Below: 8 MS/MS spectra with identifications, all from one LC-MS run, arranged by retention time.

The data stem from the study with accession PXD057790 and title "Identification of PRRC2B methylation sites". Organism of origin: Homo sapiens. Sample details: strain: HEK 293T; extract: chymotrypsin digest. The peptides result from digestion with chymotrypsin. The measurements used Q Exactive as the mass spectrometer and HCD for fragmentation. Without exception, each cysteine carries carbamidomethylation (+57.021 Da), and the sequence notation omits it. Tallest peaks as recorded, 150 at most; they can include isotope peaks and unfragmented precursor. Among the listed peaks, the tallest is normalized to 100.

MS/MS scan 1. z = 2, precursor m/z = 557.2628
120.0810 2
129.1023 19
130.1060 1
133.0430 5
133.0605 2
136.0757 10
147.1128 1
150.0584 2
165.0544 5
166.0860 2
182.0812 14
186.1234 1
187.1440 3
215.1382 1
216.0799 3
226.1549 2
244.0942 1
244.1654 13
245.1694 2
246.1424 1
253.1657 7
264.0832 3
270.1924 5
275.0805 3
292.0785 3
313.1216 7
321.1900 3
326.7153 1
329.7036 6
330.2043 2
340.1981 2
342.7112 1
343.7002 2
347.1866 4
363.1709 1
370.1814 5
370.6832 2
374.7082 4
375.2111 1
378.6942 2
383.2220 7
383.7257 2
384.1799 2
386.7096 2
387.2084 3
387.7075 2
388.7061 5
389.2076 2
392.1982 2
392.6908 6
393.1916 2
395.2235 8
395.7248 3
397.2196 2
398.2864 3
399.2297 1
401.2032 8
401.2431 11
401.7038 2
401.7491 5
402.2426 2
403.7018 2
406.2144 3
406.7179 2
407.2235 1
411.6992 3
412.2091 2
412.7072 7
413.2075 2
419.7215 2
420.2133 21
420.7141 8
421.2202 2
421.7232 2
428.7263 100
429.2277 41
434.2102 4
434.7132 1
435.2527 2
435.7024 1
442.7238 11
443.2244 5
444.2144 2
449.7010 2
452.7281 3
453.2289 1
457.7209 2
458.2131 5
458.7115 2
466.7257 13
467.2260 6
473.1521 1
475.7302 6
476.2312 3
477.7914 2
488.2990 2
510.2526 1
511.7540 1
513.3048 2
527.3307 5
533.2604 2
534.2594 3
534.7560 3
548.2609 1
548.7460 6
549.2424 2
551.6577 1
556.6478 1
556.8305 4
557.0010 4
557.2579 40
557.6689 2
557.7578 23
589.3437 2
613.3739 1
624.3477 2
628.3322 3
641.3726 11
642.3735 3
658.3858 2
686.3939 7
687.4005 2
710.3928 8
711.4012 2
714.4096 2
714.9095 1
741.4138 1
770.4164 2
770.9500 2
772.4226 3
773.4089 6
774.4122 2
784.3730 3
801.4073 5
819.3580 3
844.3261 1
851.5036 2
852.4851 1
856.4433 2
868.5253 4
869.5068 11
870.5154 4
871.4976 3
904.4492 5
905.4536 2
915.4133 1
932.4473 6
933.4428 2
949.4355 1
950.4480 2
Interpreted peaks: 182.0812 [y1] | 313.1216 [y2] | 473.1521 [y3] | 844.3261 [y6] | 270.1924 [b2] | 398.2864 [b3] | 527.3307 [b4] | 641.3726 [b5] | 321.1900 [b5++] | 801.4073 [b6] | 401.2032 [b6++] | 932.4473 [b7] | 466.7257 [b7++] | 253.1657 [b2-NH3] | 624.3477 [b5-NH3] | 784.3730 [b6-NH3] | 392.1982 [b6-H2O++] | 392.6908 [b6-NH3++] | 915.4133 [b7-NH3] | 457.7209 [b7-H2O++] | 458.2131 [b7-NH3++] | 613.3739 [a5] | 773.4089 [a6] | 904.4492 [a7] | 548.2609 [p-H2O++] | 548.7460 [p-NH3++] | 133.0430 [immonium C(cam)] | 136.0757 [immonium Y] | 393.1916 [b6-NH3++ 13C] | 401.7038 [b6++ 13C] | 458.7115 [b7-NH3++ 13C] | 467.2260 [b7++ 13C] | 549.2424 [p-NH3++ 13C] | 642.3735 [b5 13C] | 774.4122 [a6 13C] | 905.4536 [a7 13C] | 933.4428 [b7 13C]
Ranked matches:
#1 LRKENCMY, very high

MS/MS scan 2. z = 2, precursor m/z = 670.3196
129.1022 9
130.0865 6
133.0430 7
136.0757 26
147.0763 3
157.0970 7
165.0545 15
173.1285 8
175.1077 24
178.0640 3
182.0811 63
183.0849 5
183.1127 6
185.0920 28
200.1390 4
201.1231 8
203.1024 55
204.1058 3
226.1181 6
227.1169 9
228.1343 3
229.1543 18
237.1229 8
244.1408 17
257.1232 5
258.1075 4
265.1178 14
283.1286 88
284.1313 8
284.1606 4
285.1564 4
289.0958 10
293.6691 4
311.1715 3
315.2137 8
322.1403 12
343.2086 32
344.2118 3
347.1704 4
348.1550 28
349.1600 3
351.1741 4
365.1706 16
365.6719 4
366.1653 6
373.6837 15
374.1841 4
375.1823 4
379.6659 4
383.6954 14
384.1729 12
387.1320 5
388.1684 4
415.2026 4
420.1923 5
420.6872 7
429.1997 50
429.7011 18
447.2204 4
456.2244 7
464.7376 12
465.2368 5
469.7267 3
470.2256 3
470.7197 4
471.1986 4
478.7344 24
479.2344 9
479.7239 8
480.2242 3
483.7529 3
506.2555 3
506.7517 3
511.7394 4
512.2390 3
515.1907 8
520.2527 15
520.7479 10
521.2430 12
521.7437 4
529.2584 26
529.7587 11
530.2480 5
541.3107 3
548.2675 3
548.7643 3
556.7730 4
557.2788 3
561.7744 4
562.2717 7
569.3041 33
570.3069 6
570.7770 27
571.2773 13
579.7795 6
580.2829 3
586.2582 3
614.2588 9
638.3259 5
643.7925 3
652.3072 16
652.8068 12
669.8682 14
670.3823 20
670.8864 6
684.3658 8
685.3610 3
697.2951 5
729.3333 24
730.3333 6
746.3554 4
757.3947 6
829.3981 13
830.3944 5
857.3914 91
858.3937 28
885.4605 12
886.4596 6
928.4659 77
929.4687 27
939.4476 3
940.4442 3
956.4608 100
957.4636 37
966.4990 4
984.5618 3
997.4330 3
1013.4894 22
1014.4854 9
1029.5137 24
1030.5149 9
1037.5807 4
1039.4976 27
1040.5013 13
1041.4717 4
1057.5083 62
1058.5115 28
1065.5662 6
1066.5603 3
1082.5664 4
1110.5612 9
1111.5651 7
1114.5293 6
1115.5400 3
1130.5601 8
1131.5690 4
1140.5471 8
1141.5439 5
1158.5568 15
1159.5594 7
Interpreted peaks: 182.0811 [y1] | 283.1286 [y2] | 384.1729 [y3] | 997.4330 [y8] | 244.1408 [b2] | 343.2086 [b3] | 569.3041 [b5] | 285.1564 [b5++] | 729.3333 [b6] | 365.1706 [b6++] | 857.3914 [b7] | 429.1997 [b7++] | 956.4608 [b8] | 478.7344 [b8++] | 1057.5083 [b9] | 529.2584 [b9++] | 1158.5568 [b10] | 579.7795 [b10++] | 265.1178 [y2-H2O] | 366.1653 [y3-H2O] | 465.2368 [y4-H2O] | 227.1169 [b2-NH3] | 420.1923 [b7-H2O++] | 420.6872 [b7-NH3++] | 469.7267 [b8-H2O++] | 1039.4976 [b9-H2O] | 520.2527 [b9-H2O++] | 520.7479 [b9-NH3++] | 1140.5471 [b10-H2O] | 570.7770 [b10-H2O++] | 315.2137 [a3] | 541.3107 [a5] | 829.3981 [a7] | 928.4659 [a8] | 1029.5137 [a9] | 1130.5601 [a10] | 173.1285 [internal-VT-CO] | 175.1077 [internal-TT-CO] | 183.1127 [internal-VT-H2O] | 185.0920 [internal-TT-H2O] | 200.1390 [internal-QV-CO] | 201.1231 [internal-VT] | 203.1024 [internal-TT] | 228.1343 [internal-QV] | 289.0958 [internal-CQ] | 387.1320 [internal-PEC] | 515.1907 [internal-PECQ] | 614.2588 [internal-PECQV] | 133.0430 [immonium C(cam)] | 136.0757 [immonium Y] | 183.0849 [y1 13C] | 204.1058 [internal-TT 13C] | 284.1313 [y2 13C] | 344.2118 [b3 13C] | 365.6719 [b6++ 13C] | 429.7011 [b7++ 13C] | 470.2256 [b8-H2O++ 13C] | 479.2344 [b8++ 13C] | 529.7587 [b9++ 13C] | 570.3069 [b5 13C] | 571.2773 [b10-H2O++ 13C] | 580.2829 [b10++ 13C] | 730.3333 [b6 13C] | 830.3944 [a7 13C] | 858.3937 [b7 13C] | 929.4687 [a8 13C] | 957.4636 [b8 13C] | 1030.5149 [a9 13C] | 1040.5013 [b9-H2O 13C] | 1058.5115 [b9 13C] | 1131.5690 [a10 13C] | 1141.5439 [b10-H2O 13C] | 1159.5594 [b10 13C]
Ranked matches:
#1 SRVPECQVTTY, very high

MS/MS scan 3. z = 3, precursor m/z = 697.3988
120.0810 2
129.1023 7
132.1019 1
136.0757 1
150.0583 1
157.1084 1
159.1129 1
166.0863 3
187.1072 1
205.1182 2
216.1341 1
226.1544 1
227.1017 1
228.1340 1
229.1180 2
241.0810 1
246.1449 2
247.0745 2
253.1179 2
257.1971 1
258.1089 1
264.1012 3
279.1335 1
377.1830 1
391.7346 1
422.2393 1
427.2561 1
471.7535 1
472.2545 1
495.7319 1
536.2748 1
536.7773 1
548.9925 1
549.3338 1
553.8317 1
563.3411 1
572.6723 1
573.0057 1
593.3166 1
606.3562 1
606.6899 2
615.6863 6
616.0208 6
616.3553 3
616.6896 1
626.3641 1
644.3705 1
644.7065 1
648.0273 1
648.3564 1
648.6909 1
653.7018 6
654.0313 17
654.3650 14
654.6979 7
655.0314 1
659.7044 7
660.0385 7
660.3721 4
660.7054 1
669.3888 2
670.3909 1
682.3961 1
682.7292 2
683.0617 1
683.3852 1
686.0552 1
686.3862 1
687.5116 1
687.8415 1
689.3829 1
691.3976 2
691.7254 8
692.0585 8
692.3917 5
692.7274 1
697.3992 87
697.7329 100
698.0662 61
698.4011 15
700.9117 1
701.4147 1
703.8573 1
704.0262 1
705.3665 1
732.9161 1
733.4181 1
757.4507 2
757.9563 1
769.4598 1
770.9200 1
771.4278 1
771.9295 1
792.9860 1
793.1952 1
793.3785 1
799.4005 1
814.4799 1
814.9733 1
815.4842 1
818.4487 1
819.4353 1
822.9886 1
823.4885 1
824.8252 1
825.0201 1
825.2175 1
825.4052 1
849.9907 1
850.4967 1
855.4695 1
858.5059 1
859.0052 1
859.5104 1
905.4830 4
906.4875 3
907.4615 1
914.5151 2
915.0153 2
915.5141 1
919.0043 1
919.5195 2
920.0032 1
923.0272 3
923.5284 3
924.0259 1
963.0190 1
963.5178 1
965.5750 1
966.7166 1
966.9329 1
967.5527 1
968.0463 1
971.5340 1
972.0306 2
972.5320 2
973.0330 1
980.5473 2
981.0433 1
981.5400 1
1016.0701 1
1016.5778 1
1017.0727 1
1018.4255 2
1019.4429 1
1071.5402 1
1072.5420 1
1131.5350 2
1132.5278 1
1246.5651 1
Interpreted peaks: 132.1019 [y1] | 246.1449 [y2] | 732.9161 [y13++] | 967.5527 [y17++] | 626.3641 [b5] | 391.7346 [b6++] | 427.2561 [b7++] | 553.8317 [b9++] | 822.9886 [b14++] | 858.5059 [b15++] | 923.0272 [b16++] | 228.1340 [y2-H2O] | 229.1180 [y2-NH3] | 644.3705 [b11-NH3++] | 700.9117 [b12-NH3++] | 757.4507 [b13-NH3++] | 814.4799 [b14-NH3++] | 849.9907 [b15-NH3++] | 914.5151 [b16-NH3++] | 971.5340 [b17-NH3++] | 691.3976 [p-H2O+++] | 691.7254 [p-NH3+++] | 697.3992 [p+++] | 692.0585 [p-NH3+++ 13C] | 692.3917 [p-NH3+++ 13C2] | 692.7274 [p-NH3+++ 13C3] | 697.7329 [p+++ 13C] | 698.0662 [p+++ 13C2] | 698.4011 [p+++ 13C3] | 701.4147 [b12-NH3++ 13C] | 733.4181 [y13++ 13C] | 757.9563 [b13-NH3++ 13C] | 823.4885 [b14++ 13C] | 850.4967 [b15-NH3++ 13C] | 859.0052 [b15++ 13C] | 859.5104 [b15++ 13C2] | 915.0153 [b16-NH3++ 13C] | 915.5141 [b16-NH3++ 13C2] | 923.5284 [b16++ 13C] | 924.0259 [b16++ 13C2] | 968.0463 [y17++ 13C] | 972.0306 [b17-NH3++ 13C] | 972.5320 [b17-NH3++ 13C2] | 973.0330 [b17-NH3++ 13C3]
Ranked matches:
#1 RQLVERAPRPTIINAENL, very high
Likely also present: SKKGQLNADEISLRPAQSF [z=3] - 166.0863 [y1] | 216.1341 [b2] | 253.1179 [y2] | 705.3665 [y6] | 818.4487 [y7] | 905.4830 [y8] | 1071.5402 [b10]

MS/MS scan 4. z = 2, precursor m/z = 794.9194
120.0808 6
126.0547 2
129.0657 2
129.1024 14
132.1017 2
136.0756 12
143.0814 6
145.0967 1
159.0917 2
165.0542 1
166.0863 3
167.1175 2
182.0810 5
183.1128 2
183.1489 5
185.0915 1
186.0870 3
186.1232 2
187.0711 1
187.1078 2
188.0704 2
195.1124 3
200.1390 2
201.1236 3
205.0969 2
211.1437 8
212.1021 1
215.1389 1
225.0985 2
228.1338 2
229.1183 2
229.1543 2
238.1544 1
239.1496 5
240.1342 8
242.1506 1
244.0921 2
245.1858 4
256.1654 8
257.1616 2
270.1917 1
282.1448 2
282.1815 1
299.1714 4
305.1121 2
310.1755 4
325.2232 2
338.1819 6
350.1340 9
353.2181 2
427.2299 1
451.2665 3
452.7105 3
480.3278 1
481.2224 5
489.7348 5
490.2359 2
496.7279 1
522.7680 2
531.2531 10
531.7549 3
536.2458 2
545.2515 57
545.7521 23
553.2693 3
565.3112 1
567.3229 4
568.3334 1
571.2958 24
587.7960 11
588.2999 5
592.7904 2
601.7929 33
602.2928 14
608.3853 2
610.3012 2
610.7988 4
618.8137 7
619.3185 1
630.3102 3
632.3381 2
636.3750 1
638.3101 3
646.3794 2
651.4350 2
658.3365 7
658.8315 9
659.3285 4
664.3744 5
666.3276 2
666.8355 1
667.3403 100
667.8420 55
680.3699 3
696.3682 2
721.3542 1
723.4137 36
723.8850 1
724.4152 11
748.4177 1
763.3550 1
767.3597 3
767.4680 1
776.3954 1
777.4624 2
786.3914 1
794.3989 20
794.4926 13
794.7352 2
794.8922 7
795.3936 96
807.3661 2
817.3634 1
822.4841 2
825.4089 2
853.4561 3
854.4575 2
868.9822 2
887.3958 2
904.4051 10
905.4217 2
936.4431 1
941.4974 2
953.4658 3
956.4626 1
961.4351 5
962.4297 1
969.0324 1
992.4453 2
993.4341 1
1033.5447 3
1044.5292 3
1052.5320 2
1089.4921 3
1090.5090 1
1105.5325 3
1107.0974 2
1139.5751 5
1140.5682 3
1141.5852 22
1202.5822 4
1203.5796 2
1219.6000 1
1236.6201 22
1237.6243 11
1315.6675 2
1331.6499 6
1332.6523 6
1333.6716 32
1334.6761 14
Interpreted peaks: 132.1017 [y1] | 245.1858 [y2] | 567.3229 [y5] | 696.3682 [y6] | 825.4089 [y7] | 953.4658 [y8] | 1052.5320 [y9] | 1139.5751 [y10] | 1236.6201 [y11] | 618.8137 [y11++] | 1333.6716 [y12] | 667.3403 [y12++] | 723.8850 [y13++] | 143.0814 [b2] | 256.1654 [b3] | 353.2181 [b4] | 636.3750 [b7] | 936.4431 [y8-NH3] | 1219.6000 [y11-NH3] | 610.3012 [y11-NH3++] | 1315.6675 [y12-H2O] | 658.3365 [y12-H2O++] | 658.8315 [y12-NH3++] | 238.1544 [b3-H2O] | 325.2232 [a4] | 167.1175 [internal-PP-CO] | 183.1489 [internal-LP-CO] | 185.0915 [internal-PS] | 186.0870 [internal-GQ] | 187.1078 [internal-SV] | 195.1124 [internal-PP] | 200.1390 [internal-VQ-CO] | 211.1437 [internal-LP] | 228.1338 [internal-VQ] | 242.1506 [internal-QL] | 282.1448 [internal-PPS] | 282.1815 [internal-ALP] | 299.1714 [internal-GQL] | 638.3101 [internal-PPSVQE] | 619.3185 [y11++ 13C] | 659.3285 [y12-NH3++ 13C] | 667.8420 [y12++ 13C] | 1237.6243 [y11 13C] | 1334.6761 [y12 13C]
Ranked matches:
#1 AALPPSVQEEHGQLL, very high

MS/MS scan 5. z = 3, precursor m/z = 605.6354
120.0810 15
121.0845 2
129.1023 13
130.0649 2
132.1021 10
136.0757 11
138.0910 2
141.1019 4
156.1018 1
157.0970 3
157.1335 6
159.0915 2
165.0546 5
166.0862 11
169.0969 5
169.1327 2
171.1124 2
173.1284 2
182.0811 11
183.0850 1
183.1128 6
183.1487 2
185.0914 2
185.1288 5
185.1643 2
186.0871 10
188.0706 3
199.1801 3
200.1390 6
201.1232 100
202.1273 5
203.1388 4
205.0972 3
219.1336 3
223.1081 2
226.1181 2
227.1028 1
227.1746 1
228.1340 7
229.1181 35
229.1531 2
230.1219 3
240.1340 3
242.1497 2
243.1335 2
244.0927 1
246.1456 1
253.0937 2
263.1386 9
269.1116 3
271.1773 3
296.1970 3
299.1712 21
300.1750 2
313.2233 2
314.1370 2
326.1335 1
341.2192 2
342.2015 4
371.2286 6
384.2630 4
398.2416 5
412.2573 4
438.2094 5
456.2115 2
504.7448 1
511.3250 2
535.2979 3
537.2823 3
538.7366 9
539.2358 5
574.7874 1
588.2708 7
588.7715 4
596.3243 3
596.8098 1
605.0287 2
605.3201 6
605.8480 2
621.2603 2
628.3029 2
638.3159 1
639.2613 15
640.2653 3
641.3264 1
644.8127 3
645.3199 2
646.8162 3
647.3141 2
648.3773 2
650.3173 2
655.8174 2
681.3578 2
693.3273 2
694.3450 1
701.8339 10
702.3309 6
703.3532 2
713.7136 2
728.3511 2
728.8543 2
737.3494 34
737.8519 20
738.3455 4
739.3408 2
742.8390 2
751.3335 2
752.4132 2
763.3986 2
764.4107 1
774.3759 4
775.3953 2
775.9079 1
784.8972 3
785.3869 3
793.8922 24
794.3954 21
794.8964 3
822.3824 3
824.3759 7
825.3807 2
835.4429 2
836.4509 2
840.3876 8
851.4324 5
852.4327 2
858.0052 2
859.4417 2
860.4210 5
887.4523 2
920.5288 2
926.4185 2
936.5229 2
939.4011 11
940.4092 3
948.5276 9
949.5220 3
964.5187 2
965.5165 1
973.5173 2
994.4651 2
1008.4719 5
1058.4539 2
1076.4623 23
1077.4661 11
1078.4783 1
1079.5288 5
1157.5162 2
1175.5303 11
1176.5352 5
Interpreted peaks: 182.0811 [y1] | 269.1116 [y2] | 326.1335 [y3] | 639.2613 [y6] | 824.3759 [y8] | 939.4011 [y9] | 1076.4623 [y10] | 538.7366 [y10++] | 1175.5303 [y11] | 588.2708 [y11++] | 644.8127 [y12++] | 701.8339 [y13++] | 737.3494 [y14++] | 793.8922 [y15++] | 229.1181 [b2] | 342.2015 [b3] | 1058.4539 [y10-H2O] | 1157.5162 [y11-H2O] | 728.3511 [y14-H2O++] | 785.3869 [y15-NH3++] | 973.5173 [b9-H2O] | 201.1232 [a2] | 157.0970 [internal-PS-CO] | 157.1335 [internal-IA-CO] | 185.0914 [internal-PS] | 185.1288 [internal-IA] | 186.0871 [internal-AN] | 199.1801 [internal-LI-CO] | 200.1390 [internal-NI-CO] | 227.1746 [internal-LI] | 228.1340 [internal-NI] | 253.0937 [internal-HD] | 299.1712 [internal-IAN] | 398.2416 [internal-ANIV] | 412.2573 [internal-LIAN] | 438.2094 [internal-HDGK] | 136.0757 [immonium Y] | 183.0850 [y1 13C] | 202.1273 [a2 13C] | 230.1219 [b2 13C] | 300.1750 [internal-IAN 13C] | 539.2358 [y10++ 13C] | 588.7715 [y11++ 13C] | 640.2653 [y6 13C] | 645.3199 [y12++ 13C] | 702.3309 [y13++ 13C] | 728.8543 [y14-H2O++ 13C] | 737.8519 [y14++ 13C] | 794.3954 [y15++ 13C] | 794.8964 [y15++ 13C2] | 825.3807 [y8 13C] | 940.4092 [y9 13C] | 1077.4661 [y10 13C] | 1078.4783 [y10 13C2] | 1176.5352 [y11 13C]
Ranked matches:
#1 DLIANIVHDGKPSEGSY, very high

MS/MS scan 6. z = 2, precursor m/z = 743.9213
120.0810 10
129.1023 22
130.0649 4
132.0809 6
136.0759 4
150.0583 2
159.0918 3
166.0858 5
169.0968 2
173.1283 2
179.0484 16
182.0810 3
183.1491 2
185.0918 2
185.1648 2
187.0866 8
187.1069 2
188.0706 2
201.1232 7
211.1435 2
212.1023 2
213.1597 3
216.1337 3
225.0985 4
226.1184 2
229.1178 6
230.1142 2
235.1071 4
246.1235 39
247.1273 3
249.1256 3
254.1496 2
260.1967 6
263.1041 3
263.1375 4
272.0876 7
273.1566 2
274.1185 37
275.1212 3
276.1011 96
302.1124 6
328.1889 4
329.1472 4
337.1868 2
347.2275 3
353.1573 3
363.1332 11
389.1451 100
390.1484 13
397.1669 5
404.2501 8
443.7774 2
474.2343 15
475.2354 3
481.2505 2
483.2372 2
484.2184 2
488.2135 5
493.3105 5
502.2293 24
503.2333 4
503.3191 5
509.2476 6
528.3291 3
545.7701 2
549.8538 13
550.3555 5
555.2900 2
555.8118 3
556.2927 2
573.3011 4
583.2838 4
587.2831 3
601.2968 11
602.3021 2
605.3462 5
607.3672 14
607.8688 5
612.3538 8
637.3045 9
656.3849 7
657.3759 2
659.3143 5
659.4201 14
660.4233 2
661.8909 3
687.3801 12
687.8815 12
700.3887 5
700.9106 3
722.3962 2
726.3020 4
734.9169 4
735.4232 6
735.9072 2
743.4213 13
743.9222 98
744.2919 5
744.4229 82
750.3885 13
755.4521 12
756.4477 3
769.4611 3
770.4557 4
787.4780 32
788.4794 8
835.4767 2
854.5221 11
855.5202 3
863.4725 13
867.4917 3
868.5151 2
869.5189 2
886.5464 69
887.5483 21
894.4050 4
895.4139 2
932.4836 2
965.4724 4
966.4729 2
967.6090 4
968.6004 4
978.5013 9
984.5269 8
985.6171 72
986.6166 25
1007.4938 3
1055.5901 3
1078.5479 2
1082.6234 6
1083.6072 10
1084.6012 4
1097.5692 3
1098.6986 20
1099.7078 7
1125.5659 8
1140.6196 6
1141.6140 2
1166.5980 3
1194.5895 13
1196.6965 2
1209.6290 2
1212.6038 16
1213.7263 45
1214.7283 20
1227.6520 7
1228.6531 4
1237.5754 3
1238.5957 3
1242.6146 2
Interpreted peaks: 260.1967 [y2] | 347.2275 [y3] | 404.2501 [y4] | 503.3191 [y5] | 659.4201 [y6] | 787.4780 [y7] | 886.5464 [y8] | 443.7774 [y8++] | 985.6171 [y9] | 493.3105 [y9++] | 1098.6986 [y10] | 549.8538 [y10++] | 1213.7263 [y11] | 607.3672 [y11++] | 274.1185 [b2] | 389.1451 [b3] | 502.2293 [b4] | 601.2968 [b5] | 984.5269 [b8] | 1140.6196 [b10] | 1227.6520 [b11] | 769.4611 [y7-H2O] | 770.4557 [y7-NH3] | 869.5189 [y8-NH3] | 967.6090 [y9-H2O] | 1196.6965 [y11-NH3] | 484.2184 [b4-H2O] | 583.2838 [b5-H2O] | 1209.6290 [b11-H2O] | 246.1235 [a2] | 474.2343 [a4] | 573.3011 [a5] | 734.9169 [p-H2O++] | 743.9222 [p++] | 185.1648 [internal-IV-CO] | 201.1232 [internal-DI-CO] | 213.1597 [internal-IV] | 216.1337 [internal-SK] | 229.1178 [internal-DI] | 273.1566 [internal-GSK] | 302.1124 [internal-WD] | 328.1889 [internal-DIV] | 159.0918 [immonium W] | 247.1273 [a2 13C] | 275.1212 [b2 13C] | 390.1484 [b3 13C] | 475.2354 [a4 13C] | 503.2333 [b4 13C] | 550.3555 [y10++ 13C] | 602.3021 [b5 13C] | 607.8688 [y11++ 13C] | 660.4233 [y6 13C] | 735.4232 [p-H2O++ 13C] | 744.4229 [p++ 13C] | 788.4794 [y7 13C] | 887.5483 [y8 13C] | 986.6166 [y9 13C] | 1099.7078 [y10 13C] | 1141.6140 [b10 13C] | 1214.7283 [y11 13C] | 1228.6531 [b11 13C]
Ranked matches:
#1 SWDIVVQRVGSKL, very high

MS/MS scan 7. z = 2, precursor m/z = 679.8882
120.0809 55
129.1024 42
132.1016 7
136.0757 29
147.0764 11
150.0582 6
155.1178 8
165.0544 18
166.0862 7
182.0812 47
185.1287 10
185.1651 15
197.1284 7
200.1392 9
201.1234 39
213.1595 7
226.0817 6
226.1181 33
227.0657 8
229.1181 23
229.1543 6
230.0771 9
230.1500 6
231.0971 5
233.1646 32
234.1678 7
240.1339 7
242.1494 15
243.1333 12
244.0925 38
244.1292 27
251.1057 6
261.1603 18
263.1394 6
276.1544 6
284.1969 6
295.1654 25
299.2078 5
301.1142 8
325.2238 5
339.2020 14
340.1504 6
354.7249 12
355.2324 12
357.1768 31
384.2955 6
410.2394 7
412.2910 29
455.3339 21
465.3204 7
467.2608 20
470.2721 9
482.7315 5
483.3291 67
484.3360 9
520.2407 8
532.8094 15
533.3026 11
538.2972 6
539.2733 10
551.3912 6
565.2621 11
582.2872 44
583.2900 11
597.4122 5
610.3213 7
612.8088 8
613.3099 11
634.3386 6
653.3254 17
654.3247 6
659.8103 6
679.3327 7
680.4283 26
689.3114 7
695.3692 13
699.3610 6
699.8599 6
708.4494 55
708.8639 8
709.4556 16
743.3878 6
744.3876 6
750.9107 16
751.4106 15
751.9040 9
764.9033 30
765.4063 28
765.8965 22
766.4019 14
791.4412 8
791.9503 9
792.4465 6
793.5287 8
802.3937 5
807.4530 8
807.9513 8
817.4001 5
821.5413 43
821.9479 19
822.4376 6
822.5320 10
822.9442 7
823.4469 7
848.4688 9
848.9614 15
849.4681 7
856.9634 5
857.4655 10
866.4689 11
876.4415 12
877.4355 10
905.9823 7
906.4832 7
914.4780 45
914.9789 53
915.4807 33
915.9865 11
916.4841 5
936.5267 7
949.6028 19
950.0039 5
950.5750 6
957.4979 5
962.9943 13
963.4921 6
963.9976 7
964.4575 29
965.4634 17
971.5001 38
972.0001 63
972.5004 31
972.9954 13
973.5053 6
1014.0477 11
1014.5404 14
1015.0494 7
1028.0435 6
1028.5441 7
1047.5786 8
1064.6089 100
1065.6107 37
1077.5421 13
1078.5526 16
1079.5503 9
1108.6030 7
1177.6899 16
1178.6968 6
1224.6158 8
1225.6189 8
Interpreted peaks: 182.0812 [y1] | 295.1654 [y2] | 876.4415 [y7] | 299.2078 [b3] | 412.2910 [b4] | 483.3291 [b5] | 708.4494 [b7] | 354.7249 [b7++] | 1064.6089 [b10] | 532.8094 [b10++] | 1177.6899 [b11] | 520.2407 [y4-H2O] | 465.3204 [b5-H2O] | 1047.5786 [b10-NH3] | 384.2955 [a4] | 455.3339 [a5] | 242.1494 [internal-GLA] | 284.1969 [internal-LGL] | 339.2020 [internal-PQI] | 355.2324 [internal-LGLA] | 357.1768 [internal-IQD] | 410.2394 [internal-LAPQ] | 467.2608 [internal-PQIQ] | 582.2872 [internal-PQIQD] | 695.3692 [internal-PQIQDL] | 136.0757 [immonium Y] | 484.3360 [b5 13C] | 583.2900 [internal-PQIQD 13C] | 709.4556 [b7 13C] | 1065.6107 [b10 13C] | 1178.6968 [b11 13C]
Ranked matches:
#1 KLGLAPQIQDLY, high

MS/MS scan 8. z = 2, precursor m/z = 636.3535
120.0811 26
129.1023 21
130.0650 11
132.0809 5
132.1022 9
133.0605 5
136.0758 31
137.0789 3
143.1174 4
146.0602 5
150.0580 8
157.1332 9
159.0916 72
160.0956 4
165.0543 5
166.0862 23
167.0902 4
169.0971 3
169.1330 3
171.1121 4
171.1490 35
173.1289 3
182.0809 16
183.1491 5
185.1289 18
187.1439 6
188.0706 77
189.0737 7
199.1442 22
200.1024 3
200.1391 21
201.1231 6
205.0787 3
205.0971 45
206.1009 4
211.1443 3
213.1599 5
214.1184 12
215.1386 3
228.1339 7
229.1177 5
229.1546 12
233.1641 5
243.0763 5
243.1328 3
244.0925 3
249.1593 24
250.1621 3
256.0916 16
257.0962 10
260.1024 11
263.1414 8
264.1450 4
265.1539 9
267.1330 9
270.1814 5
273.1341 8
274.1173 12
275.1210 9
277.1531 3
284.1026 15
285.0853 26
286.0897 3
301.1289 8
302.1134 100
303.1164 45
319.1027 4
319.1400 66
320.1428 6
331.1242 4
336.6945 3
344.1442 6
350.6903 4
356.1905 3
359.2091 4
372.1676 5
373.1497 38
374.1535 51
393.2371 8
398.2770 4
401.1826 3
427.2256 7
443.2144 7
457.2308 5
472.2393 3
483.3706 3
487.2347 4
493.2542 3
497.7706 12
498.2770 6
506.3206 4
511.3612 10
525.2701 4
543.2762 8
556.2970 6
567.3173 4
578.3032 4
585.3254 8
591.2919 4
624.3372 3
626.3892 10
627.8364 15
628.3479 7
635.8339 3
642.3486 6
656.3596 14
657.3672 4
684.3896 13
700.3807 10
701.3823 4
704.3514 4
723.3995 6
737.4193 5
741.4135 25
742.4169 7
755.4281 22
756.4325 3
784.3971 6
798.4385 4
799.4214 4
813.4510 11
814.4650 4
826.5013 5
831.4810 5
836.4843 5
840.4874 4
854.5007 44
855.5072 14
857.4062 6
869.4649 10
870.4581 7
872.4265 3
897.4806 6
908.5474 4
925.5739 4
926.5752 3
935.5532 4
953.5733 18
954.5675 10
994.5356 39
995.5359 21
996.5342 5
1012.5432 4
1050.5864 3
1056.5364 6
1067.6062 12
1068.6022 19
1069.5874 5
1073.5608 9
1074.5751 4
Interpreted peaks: 205.0971 [y1] | 319.1400 [y2] | 1073.5608 [y9] | 199.1442 [b2] | 270.1814 [b3] | 398.2770 [b4] | 511.3612 [b5] | 626.3892 [b6] | 741.4135 [b7] | 854.5007 [b8] | 953.5733 [b9] | 1067.6062 [b10] | 301.1289 [y2-H2O] | 302.1134 [y2-NH3] | 401.1826 [y3-NH3] | 857.4062 [y7-NH3] | 493.2542 [y8-NH3++] | 1056.5364 [y9-NH3] | 578.3032 [y10-NH3++] | 723.3995 [b7-H2O] | 836.4843 [b8-H2O] | 935.5532 [b9-H2O] | 1050.5864 [b10-NH3] | 171.1490 [a2] | 826.5013 [a8] | 925.5739 [a9] | 627.8364 [p-NH3++] | 344.1442 [internal-LDD] | 443.2144 [internal-DDLV] | 457.2308 [internal-LDDL] | 472.2393 [internal-KLDD] | 159.0916 [immonium W] | 160.0956 [immonium W 13C] | 206.1009 [y1 13C] | 303.1164 [y2-NH3 13C] | 320.1428 [y2 13C] | 742.4169 [b7 13C] | 855.5072 [b8 13C] | 926.5752 [a9 13C]
Ranked matches:
#1 VVAKLDDLVNW, very high